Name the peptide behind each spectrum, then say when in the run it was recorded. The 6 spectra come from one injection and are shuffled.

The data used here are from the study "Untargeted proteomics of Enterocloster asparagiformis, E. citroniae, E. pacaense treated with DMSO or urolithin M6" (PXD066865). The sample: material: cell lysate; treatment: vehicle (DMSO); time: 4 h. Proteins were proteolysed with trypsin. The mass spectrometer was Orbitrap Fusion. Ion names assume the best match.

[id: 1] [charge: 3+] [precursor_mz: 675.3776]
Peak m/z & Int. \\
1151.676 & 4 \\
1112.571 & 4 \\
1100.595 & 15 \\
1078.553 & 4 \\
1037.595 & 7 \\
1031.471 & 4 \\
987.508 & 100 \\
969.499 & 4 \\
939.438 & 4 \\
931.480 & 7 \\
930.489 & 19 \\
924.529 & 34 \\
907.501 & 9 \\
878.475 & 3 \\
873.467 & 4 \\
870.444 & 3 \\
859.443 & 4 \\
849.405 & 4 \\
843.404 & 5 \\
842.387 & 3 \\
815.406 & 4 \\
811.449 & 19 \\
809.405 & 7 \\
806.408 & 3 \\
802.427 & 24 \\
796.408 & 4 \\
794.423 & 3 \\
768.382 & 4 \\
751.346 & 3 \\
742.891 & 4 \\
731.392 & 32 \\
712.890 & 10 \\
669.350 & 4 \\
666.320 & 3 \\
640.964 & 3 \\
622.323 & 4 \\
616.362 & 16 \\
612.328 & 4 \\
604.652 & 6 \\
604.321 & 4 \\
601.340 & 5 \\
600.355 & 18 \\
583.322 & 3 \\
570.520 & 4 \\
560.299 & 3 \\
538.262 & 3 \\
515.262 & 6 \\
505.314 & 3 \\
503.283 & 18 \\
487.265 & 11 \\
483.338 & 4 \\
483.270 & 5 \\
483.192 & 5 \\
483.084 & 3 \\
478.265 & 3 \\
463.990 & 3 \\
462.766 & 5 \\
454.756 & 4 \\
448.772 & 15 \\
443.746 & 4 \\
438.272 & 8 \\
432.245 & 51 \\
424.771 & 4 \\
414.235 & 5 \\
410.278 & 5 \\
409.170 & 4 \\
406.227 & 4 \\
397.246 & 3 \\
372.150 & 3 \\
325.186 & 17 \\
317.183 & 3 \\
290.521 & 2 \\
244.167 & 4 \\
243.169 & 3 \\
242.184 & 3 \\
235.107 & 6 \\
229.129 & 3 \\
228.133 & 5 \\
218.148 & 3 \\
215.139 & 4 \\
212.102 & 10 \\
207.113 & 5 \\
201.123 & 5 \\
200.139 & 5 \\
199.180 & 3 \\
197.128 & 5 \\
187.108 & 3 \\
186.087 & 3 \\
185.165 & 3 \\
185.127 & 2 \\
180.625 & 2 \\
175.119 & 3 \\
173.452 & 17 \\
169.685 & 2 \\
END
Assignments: 432.245 = y4 | 503.283 = y5 +A | 616.362 = y6 +L | 731.392 = y7 +D | 802.427 = y8 +A | 873.467 = y9 +A | 930.489 = y10 +G | 987.508 = y11 +G | 1100.595 = y12 +I | 712.890 = y15^2 +PNL | 242.184 = b2 +LK | 600.355 = b5 +NLM | 811.449 = b7 +PN | 406.227 = b7^2 | 924.529 = b8 +L | 462.766 = b8^2 | 317.183 = y3-H2O | 414.235 = y4-H2O | 969.499 = y11-H2O | 583.322 = b5-NH3 | 794.423 = b7-NH3 | 907.501 = b8-NH3 | 185.127 = int LA | 186.087 = int GGA | 200.139 = int NL-CO | 212.102 = int PN | 228.133 = int NL | 325.186 = int PNL | 438.272 = int PNLI | 487.265 = int KNLM
Leading candidate: LKNLMPNLIGGAADLAPSTK, 99%
Recorded at 110.2 min

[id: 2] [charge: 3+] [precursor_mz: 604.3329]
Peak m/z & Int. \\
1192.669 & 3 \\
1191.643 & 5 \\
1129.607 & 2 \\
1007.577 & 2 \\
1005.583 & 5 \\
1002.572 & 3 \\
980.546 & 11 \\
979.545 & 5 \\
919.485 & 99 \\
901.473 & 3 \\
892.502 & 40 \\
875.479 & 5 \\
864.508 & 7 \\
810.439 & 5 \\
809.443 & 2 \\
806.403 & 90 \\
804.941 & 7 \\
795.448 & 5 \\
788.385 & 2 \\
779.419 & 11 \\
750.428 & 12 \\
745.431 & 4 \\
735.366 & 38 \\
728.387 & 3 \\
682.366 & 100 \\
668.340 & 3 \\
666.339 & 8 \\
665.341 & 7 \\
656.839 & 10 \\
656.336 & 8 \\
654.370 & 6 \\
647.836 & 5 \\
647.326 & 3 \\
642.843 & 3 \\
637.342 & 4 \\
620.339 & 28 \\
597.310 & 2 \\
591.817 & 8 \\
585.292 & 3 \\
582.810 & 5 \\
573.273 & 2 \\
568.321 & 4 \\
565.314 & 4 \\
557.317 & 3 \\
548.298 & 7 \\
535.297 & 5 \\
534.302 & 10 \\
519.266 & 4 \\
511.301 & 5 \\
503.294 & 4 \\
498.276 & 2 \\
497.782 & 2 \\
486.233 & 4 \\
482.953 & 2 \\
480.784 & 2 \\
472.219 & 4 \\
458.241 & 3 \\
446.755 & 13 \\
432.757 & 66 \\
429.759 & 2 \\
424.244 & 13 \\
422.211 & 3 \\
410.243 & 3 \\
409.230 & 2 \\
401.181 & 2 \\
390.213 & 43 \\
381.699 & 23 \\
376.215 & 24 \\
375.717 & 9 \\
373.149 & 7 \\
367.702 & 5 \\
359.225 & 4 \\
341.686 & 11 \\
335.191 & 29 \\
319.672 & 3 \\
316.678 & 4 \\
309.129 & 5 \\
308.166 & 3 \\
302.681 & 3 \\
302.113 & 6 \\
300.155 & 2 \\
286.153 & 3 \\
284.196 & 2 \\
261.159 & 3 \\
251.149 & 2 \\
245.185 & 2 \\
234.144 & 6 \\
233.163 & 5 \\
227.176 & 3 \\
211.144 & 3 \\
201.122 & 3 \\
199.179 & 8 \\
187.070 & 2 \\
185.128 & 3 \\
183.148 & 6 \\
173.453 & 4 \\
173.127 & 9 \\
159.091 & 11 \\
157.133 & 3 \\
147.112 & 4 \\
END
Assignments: 147.112 = y1 +K | 234.144 = y2 +S | 335.191 = y3 +T | 620.339 = y5 +WV | 735.366 = y6 +D | 806.403 = y7 +A | 919.485 = y8 +L | 565.314 = y10^2 +PL | 261.159 = b2 +FL | 511.301 = b4 +LH | 568.321 = b5 +G | 682.366 = b6 +N | 341.686 = b6^2 | 779.419 = b7 +P | 390.213 = b7^2 | 892.502 = b8 +L | 446.755 = b8^2 | 1005.583 = b9 +L | 503.294 = b9^2 | 1191.643 = b11 +AD | 788.385 = y7-H2O | 901.473 = y8-H2O | 665.341 = b6-NH3 | 381.699 = b7-NH3^2 | 875.479 = b8-NH3 | 233.163 = a2 | 654.370 = a6 | 864.508 = a8 | 157.133 = int LA-CO | 173.127 = int VT-CO | 183.148 = int PL-CO | 185.128 = int LA | 187.070 = int AD | 199.179 = int LL-CO | 201.122 = int VT | 211.144 = int PL | 227.176 = int LL | 251.149 = int LH | 286.153 = int WV | 300.155 = int LAD | 302.113 = int DW | 309.129 = int HGN | 373.149 = int ADW | 401.181 = int DWV | 422.211 = int LHGN | 472.219 = int ADWV | 486.233 = int LADW | 159.091 = Imm-W
Leading candidate: FLLHGNPLLADWVTSK, 99%
Recorded at 124.8 min

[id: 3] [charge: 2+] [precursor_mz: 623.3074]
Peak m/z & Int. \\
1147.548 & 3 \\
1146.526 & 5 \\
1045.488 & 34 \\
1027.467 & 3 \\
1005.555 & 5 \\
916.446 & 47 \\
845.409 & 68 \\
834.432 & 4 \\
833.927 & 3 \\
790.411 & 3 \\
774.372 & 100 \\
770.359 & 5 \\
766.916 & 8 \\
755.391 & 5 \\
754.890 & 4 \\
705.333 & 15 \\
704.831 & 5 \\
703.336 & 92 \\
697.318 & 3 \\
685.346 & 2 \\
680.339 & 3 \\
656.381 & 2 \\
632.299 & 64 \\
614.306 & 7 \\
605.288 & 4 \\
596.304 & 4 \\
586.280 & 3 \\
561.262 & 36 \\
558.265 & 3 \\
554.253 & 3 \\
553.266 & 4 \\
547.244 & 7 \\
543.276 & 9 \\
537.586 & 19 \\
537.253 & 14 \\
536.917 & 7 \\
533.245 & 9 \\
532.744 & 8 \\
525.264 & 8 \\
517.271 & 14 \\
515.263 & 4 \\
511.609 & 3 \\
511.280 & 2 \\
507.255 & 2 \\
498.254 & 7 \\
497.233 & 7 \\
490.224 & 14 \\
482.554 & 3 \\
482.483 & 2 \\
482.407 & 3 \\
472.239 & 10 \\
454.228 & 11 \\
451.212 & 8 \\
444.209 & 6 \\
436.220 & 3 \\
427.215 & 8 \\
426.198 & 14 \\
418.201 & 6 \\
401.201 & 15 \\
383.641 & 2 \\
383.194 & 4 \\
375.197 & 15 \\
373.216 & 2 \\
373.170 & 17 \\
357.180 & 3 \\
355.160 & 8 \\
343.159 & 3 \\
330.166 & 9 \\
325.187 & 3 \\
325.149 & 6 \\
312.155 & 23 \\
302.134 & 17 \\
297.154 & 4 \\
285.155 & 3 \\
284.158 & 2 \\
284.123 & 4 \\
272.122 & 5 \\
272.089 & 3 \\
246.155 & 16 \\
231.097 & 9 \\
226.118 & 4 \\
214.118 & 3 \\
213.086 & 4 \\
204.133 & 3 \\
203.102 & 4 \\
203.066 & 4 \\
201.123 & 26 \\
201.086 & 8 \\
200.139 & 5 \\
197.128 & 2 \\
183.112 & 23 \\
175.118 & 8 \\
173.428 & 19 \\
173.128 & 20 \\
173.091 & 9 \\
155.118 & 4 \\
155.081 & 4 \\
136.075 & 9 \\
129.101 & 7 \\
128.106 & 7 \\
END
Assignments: 175.118 = y1 +R | 246.155 = y2 +A | 375.197 = y3 +E | 490.224 = y4 +D | 561.262 = y5 +A | 632.299 = y6 +A | 703.336 = y7 +A | 774.372 = y8 +A | 845.409 = y9 +A | 916.446 = y10 +A | 1045.488 = y11 +E | 1146.526 = y12 +T | 201.123 = b2 +VT | 330.166 = b3 +E | 401.201 = b4 +A | 472.239 = b5 +A | 543.276 = b6 +A | 685.346 = b8 +AA | 183.112 = b2-H2O | 312.155 = b3-H2O | 383.194 = b4-H2O | 454.228 = b5-H2O | 525.264 = b6-H2O | 596.304 = b7-H2O | 173.128 = a2 | 173.091 = int EA-CO | 201.086 = int EA | 203.102 = int TE-CO | 213.086 = int TE-H2O | 214.118 = int AAA | 231.097 = int TE | 272.122 = int EAA | 284.123 = int TEA-H2O | 285.155 = int AAAA | 302.134 = int TEA | 343.159 = int EAAA | 373.170 = int TEAA
Leading candidate: VTEAAAAAADEAR, 99%
Recorded at 47.2 min

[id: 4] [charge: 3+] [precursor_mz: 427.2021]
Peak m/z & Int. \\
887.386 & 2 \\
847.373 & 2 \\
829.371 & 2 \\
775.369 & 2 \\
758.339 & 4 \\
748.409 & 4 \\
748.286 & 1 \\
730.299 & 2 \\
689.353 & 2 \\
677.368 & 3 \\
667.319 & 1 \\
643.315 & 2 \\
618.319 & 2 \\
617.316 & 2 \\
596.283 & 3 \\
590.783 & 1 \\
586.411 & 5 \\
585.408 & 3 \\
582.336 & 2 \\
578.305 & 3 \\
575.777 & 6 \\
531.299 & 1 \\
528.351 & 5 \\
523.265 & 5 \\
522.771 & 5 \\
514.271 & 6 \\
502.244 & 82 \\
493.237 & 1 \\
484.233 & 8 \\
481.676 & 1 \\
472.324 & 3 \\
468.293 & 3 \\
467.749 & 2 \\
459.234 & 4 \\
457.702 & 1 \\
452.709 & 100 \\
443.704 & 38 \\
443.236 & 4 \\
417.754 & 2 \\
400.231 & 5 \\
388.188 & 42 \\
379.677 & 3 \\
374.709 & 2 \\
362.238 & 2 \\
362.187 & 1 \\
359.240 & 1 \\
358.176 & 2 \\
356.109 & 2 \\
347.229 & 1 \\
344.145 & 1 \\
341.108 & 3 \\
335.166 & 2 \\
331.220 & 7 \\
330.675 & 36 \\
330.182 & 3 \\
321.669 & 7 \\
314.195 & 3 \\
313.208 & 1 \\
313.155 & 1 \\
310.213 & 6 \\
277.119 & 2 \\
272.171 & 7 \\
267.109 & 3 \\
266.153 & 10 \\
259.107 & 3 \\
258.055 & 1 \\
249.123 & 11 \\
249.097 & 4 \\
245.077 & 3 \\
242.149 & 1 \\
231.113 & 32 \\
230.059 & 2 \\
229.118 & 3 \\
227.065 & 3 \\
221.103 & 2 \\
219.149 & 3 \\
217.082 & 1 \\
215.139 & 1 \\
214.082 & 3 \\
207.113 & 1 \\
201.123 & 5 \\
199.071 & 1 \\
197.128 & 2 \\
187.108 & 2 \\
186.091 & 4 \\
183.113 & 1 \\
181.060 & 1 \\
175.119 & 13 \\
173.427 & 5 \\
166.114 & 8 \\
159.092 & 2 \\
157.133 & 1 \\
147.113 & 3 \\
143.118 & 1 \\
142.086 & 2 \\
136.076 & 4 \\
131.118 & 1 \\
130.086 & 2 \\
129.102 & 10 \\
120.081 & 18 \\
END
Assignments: 175.119 = y1 +R | 331.220 = y2 +R | 166.114 = y2^2 | 531.299 = y4 +AE | 266.153 = y4^2 | 330.675 = y5^2 +E | 775.369 = y6 +D | 388.188 = y6^2 | 452.709 = y7^2 +E | 502.244 = y8^2 +V | 335.166 = y8^3 | 575.777 = y9^2 +F | 277.119 = b2 +EF | 313.208 = y2-H2O | 314.195 = y2-NH3 | 443.236 = y3-NH3 | 514.271 = y4-NH3 | 643.315 = y5-NH3 | 321.669 = y5-H2O^2 | 758.339 = y6-NH3 | 379.677 = y6-NH3^2 | 887.386 = y7-NH3 | 443.704 = y7-H2O^2 | 493.237 = y8-H2O^2 | 259.107 = b2-H2O | 358.176 = b3-H2O | 249.123 = a2 | 201.123 = int VE-CO | 217.082 = int ED-CO | 227.065 = int ED-H2O | 229.118 = int VE | 245.077 = int ED | 344.145 = int VED | 120.081 = Imm-F
Leading candidate: EFVEDEAERR, 99%
Recorded at 48.8 min

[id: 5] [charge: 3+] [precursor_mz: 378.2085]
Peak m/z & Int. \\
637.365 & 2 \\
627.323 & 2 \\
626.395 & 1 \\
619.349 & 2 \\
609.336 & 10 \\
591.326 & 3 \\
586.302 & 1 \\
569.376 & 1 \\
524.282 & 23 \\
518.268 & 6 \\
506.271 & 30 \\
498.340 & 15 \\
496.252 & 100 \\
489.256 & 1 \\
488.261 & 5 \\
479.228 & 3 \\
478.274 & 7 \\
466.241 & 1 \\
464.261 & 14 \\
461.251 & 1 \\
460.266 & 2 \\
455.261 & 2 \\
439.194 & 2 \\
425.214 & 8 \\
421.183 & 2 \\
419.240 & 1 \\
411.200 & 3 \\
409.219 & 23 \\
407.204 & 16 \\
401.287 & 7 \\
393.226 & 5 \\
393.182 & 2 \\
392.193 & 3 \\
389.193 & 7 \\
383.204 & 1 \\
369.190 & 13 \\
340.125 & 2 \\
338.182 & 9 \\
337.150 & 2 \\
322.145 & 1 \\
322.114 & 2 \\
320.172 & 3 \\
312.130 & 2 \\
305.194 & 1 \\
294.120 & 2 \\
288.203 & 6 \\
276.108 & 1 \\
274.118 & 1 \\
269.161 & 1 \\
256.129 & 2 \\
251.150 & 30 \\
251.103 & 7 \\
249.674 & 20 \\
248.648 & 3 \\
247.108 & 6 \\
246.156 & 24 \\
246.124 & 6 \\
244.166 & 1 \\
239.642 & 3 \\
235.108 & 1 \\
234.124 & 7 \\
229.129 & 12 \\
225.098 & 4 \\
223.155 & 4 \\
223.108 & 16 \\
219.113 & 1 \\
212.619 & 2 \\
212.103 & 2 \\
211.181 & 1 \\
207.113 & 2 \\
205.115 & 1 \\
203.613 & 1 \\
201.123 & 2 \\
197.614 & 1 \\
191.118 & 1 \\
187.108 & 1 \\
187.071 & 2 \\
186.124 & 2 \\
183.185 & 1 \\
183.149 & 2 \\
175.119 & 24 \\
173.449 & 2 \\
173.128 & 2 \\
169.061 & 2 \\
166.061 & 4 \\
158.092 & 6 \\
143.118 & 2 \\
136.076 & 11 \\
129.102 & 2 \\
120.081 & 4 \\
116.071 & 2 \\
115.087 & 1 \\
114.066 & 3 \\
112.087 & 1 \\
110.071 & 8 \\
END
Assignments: 175.119 = y1 +R | 246.156 = y2 +A | 409.219 = y3 +Y | 205.115 = y3^2 | 496.252 = y4 +S | 609.336 = y5 +I | 251.150 = b2 +LH | 338.182 = b3 +S | 425.214 = b4 +S | 524.282 = b5 +V | 637.365 = b6 +I | 158.092 = y1-NH3 | 229.129 = y2-NH3 | 392.193 = y3-NH3 | 479.228 = y4-NH3 | 591.326 = y5-H2O | 320.172 = b3-H2O | 407.204 = b4-H2O | 506.271 = b5-H2O | 223.155 = a2 | 173.128 = int IS-CO | 187.108 = int SV | 201.123 = int IS | 207.113 = int YA-CO | 223.108 = int SY-CO | 225.098 = int HS | 235.108 = int YA | 251.103 = int SY | 294.120 = int HSS-H2O | 312.130 = int HSS | 411.200 = int HSSV | 110.071 = Imm-H | 112.087 = Imm-R-NH3 | 136.076 = Imm-Y
Leading candidate: LHSSVISYAR, 99%
Recorded at 52.2 min

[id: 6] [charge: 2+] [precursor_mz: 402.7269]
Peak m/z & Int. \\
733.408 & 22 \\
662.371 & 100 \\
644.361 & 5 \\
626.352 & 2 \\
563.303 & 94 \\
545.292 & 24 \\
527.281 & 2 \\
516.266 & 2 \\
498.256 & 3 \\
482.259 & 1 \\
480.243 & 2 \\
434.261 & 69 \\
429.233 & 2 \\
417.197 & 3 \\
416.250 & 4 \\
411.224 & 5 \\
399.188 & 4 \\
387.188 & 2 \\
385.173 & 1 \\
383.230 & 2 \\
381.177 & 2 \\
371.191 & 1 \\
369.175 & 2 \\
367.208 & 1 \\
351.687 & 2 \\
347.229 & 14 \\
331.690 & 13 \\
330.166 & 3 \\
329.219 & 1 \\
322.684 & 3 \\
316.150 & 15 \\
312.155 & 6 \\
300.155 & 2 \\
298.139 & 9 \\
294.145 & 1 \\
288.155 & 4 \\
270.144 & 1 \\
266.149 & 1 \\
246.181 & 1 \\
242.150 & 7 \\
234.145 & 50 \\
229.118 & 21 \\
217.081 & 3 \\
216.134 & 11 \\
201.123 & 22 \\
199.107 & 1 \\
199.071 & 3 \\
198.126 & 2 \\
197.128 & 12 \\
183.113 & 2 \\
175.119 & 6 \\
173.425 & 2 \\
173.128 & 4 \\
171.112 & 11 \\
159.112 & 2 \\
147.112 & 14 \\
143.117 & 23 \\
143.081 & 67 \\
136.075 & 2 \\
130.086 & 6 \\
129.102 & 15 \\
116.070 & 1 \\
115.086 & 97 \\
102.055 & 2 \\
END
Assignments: 147.112 = y1 +K | 234.145 = y2 +S | 347.229 = y3 +L | 434.261 = y4 +S | 563.303 = y5 +E | 662.371 = y6 +V | 331.690 = y6^2 | 733.408 = y7 +A | 367.208 = y7^2 | 143.081 = b2 +AA | 242.150 = b3 +V | 371.191 = b4 +E | 129.102 = y1-H2O | 130.086 = y1-NH3 | 216.134 = y2-H2O | 329.219 = y3-H2O | 416.250 = y4-H2O | 545.292 = y5-H2O | 644.361 = y6-H2O | 322.684 = y6-H2O^2 | 115.086 = a2 | 143.117 = int AV-CO | 171.112 = int AV | 173.128 = int SL-CO | 183.113 = int SL-H2O | 199.071 = int ES-H2O | 201.123 = int SL | 217.081 = int ES | 229.118 = int VE | 270.144 = int SLS-H2O | 288.155 = int SLS | 298.139 = int VES-H2O | 300.155 = int AVE | 312.155 = int ESL-H2O | 316.150 = int VES | 330.166 = int ESL | 387.188 = int AVES | 417.197 = int ESLS | 429.233 = int VESL | 102.055 = Imm-E
Leading candidate: AAVESLSK, 99%
Recorded at 37.3 min